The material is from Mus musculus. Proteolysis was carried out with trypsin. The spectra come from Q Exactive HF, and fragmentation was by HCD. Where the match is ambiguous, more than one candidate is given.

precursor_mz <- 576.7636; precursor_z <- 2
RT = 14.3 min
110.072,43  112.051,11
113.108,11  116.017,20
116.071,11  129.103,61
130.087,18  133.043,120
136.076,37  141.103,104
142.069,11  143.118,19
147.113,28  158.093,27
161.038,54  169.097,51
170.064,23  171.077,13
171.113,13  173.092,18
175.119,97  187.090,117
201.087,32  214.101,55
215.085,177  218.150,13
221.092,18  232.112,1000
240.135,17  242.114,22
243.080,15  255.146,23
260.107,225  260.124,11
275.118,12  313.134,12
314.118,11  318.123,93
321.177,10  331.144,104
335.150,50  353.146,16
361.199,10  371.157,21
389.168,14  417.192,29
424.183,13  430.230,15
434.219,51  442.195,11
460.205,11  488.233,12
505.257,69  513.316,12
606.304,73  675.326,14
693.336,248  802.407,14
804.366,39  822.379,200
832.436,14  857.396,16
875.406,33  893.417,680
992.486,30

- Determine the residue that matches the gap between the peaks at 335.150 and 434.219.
  The residue mass of valine (V) is 99.068, which matches the gap of 99.069.

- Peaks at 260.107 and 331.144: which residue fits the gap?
  The gap amounts to 71.037; the matching residue is alanine (A) at residue mass 71.037.

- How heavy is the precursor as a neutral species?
  1151.513 Da, the result of (m/z minus 1.00728) times 2.

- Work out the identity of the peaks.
  175.12 -> y1, 335.15 -> y2, 434.22 -> y3, 505.26 -> y4, 606.30 -> y5, 693.34 -> y6, 822.38 -> y7, 893.42 -> y8, 992.49 -> y9, 260.11 -> b2, 331.14 -> b3, 158.09 -> y1-NH3, 318.12 -> y2-NH3, 417.19 -> y3-NH3, 488.23 -> y4-NH3, 675.33 -> y6-H2O, 804.37 -> y7-H2O, 875.41 -> y8-H2O, 313.13 -> b3-H2O, 133.04 -> a1, 232.11 -> a2, 143.12 -> int VA-CO, 171.11 -> int VA, 173.09 -> int TA, 201.09 -> int AE, 242.11 -> int STA-H2O, 260.12 -> int STA, 389.17 -> int AEST

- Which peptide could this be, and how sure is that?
  C[+57.0215]VAESTAVC[+57.0215]R [firm, 99%]

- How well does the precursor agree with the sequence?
  That is an error of +5.5 ppm, since the calculated m/z is 576.7604.

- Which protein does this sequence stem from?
  Mucin-2 (Fcgbp, E9Q9C6), residues 48 to 57.

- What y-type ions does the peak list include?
  y1, y2, y3, y4, y5, y6, y7, y8 and y9.